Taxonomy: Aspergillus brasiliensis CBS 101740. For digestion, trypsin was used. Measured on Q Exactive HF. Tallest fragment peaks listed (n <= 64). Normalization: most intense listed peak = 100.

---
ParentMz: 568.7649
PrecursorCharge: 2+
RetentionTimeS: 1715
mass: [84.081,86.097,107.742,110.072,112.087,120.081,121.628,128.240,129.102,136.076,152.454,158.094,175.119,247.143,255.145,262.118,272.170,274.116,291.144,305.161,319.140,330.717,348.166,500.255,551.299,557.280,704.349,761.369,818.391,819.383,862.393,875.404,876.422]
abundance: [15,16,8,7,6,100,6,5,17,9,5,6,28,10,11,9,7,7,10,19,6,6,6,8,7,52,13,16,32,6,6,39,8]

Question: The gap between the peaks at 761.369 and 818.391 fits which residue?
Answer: The step is 57.022; glycine (G) has residue mass 57.021 and matches it.

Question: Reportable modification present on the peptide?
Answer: No, nothing to report.

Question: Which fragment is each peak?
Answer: Imm-F = 120.081, y6 = 557.280, y10 = 875.404, y9 = 818.391, y1 = 175.119, y8 = 761.369, y7 = 704.349, y2-17 = 255.145, a4 = 291.144, b3 = 262.118, y5 = 500.255, y2 = 272.170, b4 = 319.140, y1-17 = 158.094, Imm-R-17 = 112.087

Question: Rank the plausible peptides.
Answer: GGFGGGFGGGNPR
Conf.: near certain
Also possible: n/a

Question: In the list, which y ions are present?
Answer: y1, y2, y5, y6, y7, y8, y9 and y10.

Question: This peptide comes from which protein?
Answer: Prohibitin (ASPBRDRAFT_47879, A0A1L9U6N9), residues 21 to 33.

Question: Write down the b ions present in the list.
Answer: b3 and b4.